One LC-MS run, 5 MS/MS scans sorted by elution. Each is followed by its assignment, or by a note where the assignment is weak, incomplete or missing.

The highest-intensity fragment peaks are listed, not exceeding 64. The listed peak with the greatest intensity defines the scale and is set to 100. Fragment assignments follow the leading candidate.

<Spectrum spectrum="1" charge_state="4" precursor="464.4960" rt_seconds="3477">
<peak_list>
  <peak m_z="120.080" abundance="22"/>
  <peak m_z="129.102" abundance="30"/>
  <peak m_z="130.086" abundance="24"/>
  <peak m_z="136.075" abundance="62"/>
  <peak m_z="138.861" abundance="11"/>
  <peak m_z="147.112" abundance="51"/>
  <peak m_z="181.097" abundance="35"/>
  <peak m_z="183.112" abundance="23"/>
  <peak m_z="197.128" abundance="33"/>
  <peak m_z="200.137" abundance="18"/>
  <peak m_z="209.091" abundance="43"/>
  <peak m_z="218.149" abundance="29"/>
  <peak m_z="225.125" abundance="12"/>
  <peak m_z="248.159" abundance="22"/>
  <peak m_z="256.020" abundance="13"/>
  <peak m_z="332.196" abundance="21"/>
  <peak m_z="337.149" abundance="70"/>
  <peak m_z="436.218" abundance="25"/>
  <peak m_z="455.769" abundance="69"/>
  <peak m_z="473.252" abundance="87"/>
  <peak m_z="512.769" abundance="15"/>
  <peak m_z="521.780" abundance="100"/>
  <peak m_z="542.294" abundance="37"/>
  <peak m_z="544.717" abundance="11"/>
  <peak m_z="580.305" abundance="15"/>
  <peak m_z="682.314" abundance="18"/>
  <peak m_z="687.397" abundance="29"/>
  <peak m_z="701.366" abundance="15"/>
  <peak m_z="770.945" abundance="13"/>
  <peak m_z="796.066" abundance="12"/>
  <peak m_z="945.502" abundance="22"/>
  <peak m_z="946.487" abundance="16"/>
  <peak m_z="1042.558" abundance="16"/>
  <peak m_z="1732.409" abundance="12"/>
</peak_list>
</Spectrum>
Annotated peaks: none made
Likeliest peptide: no reliable match

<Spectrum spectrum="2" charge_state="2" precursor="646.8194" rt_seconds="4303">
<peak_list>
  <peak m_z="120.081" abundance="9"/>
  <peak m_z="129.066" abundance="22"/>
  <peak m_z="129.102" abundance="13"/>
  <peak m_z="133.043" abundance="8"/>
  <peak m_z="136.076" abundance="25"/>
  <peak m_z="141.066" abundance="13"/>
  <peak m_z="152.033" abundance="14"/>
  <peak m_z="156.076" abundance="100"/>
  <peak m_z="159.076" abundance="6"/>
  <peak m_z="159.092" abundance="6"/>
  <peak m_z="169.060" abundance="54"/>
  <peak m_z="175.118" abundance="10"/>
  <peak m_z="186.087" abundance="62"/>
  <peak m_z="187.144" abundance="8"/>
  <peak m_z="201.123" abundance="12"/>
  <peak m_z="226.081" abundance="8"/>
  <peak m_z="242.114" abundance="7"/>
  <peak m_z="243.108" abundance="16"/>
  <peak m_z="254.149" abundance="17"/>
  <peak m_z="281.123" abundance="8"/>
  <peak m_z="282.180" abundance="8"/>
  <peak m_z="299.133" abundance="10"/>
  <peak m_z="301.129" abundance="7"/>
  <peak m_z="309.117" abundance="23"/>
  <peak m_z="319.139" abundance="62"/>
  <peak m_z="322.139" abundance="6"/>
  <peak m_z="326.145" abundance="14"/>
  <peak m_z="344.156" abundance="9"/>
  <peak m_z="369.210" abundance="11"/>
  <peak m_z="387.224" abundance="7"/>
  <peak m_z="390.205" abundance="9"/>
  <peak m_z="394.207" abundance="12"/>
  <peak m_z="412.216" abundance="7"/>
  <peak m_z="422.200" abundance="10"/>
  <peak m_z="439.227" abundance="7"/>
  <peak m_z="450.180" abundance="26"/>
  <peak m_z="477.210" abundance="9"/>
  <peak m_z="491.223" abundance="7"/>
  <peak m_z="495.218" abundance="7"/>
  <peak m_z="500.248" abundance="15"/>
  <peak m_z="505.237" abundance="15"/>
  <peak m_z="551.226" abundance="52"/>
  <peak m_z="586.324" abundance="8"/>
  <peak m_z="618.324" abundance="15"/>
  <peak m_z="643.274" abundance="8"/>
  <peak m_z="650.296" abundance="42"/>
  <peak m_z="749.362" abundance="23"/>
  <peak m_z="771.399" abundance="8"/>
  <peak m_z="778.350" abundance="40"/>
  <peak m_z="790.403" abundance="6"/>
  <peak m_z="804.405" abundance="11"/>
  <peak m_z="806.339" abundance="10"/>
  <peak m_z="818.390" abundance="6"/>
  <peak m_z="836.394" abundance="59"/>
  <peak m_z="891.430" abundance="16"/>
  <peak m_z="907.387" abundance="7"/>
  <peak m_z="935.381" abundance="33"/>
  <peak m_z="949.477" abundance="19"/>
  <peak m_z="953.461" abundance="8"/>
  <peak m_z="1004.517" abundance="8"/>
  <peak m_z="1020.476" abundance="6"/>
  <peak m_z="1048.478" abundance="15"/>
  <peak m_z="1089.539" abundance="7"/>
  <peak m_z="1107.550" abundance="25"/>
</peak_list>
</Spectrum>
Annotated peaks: 136.076 [imm. Y] | 141.066 [int GT-H2O] | 156.076 [y1] | 159.076 [int GT] | 169.060 [b2-NH3] | 186.087 [b2] | 201.123 [int LS] | 226.081 [b3-NH3] | 243.108 [b3] | 301.129 [y2-H2O] | 319.139 [y2] | 326.145 [b4-H2O] | 344.156 [b4] | 387.224 [int SVVT] | 439.227 [b5-H2O] | 450.180 [y3] | 551.226 [y4] | 650.296 [y5] | 749.362 [y6] | 818.390 [y7-H2O] | 836.394 [y7] | 949.477 [y8] | 1089.539 [y10-H2O] | 1107.550 [y10]
Likeliest peptide: GQGTLSVVTMYH, probability 99%
Modified residues: none

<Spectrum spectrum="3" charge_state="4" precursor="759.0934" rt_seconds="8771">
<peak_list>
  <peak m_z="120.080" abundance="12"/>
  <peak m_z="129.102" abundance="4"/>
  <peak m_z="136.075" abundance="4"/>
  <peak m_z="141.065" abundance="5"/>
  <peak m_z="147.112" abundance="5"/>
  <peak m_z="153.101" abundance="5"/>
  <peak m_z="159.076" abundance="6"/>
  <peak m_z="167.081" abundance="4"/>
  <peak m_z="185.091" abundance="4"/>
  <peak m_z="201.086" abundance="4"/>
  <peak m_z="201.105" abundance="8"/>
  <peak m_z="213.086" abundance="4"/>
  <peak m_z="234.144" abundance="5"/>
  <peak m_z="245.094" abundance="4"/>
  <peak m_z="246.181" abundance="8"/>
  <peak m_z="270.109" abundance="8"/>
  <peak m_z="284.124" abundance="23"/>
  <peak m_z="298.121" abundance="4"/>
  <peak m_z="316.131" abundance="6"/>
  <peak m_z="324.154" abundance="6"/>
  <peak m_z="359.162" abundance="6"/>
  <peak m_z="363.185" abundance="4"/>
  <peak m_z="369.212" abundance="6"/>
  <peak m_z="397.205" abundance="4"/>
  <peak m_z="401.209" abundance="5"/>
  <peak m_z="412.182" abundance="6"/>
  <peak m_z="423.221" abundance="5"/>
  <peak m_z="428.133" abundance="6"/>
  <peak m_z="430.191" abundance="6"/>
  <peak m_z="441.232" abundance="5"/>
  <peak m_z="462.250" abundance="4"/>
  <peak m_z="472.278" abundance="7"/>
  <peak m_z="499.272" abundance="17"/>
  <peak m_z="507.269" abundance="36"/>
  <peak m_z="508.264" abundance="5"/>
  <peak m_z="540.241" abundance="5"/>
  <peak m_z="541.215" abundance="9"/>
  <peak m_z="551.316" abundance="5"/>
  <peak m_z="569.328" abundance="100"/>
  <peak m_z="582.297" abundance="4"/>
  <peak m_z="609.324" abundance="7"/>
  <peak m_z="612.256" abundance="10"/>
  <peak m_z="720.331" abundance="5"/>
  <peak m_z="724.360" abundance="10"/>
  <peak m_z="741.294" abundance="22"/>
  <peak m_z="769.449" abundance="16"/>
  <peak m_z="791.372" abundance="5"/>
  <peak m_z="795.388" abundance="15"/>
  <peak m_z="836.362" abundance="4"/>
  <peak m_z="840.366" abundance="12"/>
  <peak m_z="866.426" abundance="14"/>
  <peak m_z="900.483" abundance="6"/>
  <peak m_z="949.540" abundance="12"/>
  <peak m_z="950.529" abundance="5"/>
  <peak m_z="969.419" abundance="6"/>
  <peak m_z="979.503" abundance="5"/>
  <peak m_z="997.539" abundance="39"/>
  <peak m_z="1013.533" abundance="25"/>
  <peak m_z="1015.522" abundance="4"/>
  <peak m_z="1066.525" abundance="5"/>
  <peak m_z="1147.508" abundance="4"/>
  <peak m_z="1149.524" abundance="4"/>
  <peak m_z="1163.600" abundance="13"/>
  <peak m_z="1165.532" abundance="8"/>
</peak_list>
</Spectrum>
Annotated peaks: 120.080 [imm. F] | 129.102 [y1-H2O] | 147.112 [y1] | 234.144 [y2] | 284.124 [int PAD] | 316.131 [int M[Oxidation]PA] | 363.185 [y3] | 369.212 [int PSLA] | 397.205 [int PADL] | 428.133 [b3] | 462.250 [y4] | 541.215 [b4] | 582.297 [y11++] | 609.324 [y5] | 612.256 [b5] | 724.360 [y6] | 741.294 [b6] | 795.388 [y7] | 840.366 [b7] | 866.426 [y8] | 969.419 [b8] | 979.503 [y9] | 1066.525 [y10] | 1163.600 [y11]
Likeliest peptide: [Carbamyl]-SHC[Carbamidomethyl]IAEVENDEM[Oxidation]PADLPSLAADFVESK, probability 80%; else [Carbamyl]-SHC[Carbamidomethyl]IAEVENDEMP[Oxidation]ADLPSLAADFVESK, probability 5%
Positional isomers that this scan does not fully resolve.

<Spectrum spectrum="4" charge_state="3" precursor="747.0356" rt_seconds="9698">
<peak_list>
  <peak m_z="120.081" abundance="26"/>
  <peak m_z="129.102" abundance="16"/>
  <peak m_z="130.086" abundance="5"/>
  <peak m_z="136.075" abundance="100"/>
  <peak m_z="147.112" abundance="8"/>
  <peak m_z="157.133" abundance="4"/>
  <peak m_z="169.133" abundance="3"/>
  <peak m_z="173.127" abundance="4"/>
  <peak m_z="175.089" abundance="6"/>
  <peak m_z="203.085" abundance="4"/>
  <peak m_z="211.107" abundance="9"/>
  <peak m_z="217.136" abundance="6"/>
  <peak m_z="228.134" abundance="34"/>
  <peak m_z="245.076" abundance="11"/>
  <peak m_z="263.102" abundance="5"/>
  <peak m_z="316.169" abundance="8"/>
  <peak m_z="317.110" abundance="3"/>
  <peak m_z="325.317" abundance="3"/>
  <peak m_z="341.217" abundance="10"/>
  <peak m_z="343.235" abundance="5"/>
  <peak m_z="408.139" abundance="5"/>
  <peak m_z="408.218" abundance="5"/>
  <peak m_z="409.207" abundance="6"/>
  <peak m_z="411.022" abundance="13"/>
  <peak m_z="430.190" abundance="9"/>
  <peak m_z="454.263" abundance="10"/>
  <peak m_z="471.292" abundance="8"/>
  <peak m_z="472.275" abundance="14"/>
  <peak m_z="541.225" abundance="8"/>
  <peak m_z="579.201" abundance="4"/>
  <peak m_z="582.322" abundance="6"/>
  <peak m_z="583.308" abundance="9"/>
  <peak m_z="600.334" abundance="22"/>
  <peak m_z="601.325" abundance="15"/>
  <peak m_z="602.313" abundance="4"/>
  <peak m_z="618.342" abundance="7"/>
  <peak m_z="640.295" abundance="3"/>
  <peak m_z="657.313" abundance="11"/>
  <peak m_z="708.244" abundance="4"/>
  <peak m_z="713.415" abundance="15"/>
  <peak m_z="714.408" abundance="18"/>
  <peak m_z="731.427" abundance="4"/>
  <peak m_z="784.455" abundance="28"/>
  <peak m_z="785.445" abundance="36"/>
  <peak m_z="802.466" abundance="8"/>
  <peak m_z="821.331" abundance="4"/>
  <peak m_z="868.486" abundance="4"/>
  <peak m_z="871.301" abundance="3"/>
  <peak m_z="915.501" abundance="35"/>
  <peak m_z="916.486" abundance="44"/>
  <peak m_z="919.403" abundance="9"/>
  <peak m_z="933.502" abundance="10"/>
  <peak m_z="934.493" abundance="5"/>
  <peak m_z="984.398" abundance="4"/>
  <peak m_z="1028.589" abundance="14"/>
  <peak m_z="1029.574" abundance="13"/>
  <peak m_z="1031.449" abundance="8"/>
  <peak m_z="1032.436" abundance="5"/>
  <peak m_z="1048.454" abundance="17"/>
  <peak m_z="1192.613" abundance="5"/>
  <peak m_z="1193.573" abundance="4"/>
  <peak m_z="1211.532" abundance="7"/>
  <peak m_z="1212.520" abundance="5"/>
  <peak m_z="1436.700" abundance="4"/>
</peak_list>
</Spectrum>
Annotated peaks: none made
Likeliest peptide: no peptide assigned

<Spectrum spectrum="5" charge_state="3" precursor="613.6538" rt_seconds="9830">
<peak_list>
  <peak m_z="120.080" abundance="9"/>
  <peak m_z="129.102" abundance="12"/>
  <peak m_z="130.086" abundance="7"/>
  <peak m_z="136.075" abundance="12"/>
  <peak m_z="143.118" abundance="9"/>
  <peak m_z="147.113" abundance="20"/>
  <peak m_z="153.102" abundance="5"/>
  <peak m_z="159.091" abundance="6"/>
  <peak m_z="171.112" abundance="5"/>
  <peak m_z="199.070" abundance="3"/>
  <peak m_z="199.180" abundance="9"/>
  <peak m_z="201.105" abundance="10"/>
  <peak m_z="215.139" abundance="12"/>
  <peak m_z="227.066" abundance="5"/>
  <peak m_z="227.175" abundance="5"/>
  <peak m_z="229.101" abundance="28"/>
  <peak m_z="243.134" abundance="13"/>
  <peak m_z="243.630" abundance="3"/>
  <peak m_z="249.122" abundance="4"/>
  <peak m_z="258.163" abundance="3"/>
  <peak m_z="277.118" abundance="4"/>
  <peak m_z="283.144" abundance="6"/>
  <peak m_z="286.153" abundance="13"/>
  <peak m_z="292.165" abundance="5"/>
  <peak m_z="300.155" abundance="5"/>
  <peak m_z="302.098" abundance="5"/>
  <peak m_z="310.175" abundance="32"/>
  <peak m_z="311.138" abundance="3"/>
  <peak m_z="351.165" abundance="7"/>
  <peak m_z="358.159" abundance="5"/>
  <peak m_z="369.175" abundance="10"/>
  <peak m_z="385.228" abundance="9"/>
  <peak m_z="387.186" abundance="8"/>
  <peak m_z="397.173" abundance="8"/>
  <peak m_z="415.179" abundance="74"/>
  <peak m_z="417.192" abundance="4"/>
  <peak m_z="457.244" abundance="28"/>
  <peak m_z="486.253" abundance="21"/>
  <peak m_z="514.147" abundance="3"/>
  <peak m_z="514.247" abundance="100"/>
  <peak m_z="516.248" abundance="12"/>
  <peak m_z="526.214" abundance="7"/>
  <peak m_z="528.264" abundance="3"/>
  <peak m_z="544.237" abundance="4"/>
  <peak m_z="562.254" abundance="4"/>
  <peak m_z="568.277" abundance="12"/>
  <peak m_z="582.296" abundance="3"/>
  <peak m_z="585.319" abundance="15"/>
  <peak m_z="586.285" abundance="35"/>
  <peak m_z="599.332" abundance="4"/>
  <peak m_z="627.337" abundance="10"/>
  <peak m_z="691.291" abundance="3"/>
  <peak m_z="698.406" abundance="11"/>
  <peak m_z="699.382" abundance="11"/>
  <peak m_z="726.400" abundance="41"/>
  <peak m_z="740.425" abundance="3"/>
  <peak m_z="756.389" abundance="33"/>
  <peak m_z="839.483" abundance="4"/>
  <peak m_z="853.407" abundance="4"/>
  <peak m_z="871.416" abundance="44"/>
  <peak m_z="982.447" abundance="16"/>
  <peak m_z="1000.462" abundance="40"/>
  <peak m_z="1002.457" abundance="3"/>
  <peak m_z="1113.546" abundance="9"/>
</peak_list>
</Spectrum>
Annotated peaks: 120.080 [imm. F] | 129.102 [y1-H2O] | 130.086 [y1-NH3] | 136.075 [imm. Y] | 143.118 [int GI-CO] | 147.113 [y1] | 159.091 [imm. W] | 171.112 [int GI] | 199.180 [int LL-CO] | 201.105 [a2] | 215.139 [int LE-CO] | 227.175 [int LL] | 229.101 [b2] | 243.134 [int LE] | 249.122 [int EF-CO] | 277.118 [int EF] | 283.144 [int FY-CO] | 286.153 [int WV] | 292.165 [y2-H2O] | 300.155 [int GIE] | 302.098 [int EDG] | 310.175 [y2] | 311.138 [int FY] | 358.159 [int LED] | 387.186 [a3] | 397.173 [b3-H2O] | 415.179 [b3] | 417.192 [int MWV] | 457.244 [y3] | 486.253 [a4] | 514.247 [b4] | 568.277 [y4-H2O] | 586.285 [y4] | 698.406 [a6] | 726.400 [b6] | 756.389 [y6] | 839.483 [b7] | 853.407 [y7-H2O] | 871.416 [y7] | 982.447 [y8-H2O] | 1000.462 [y8] | 1113.546 [y9]
Likeliest peptide: PMWVVLLEDGIEFYK, probability 99%
Modified residues: none

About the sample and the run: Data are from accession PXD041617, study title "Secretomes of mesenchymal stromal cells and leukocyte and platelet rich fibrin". The material is from Homo sapiens. The sample: material: L-PRF conditioned medium; extract: conditioned medium, 3 kDa ultrafiltration. enzyme=trypsin. MS2 spectra: HCD, acquired on LTQ Orbitrap Elite.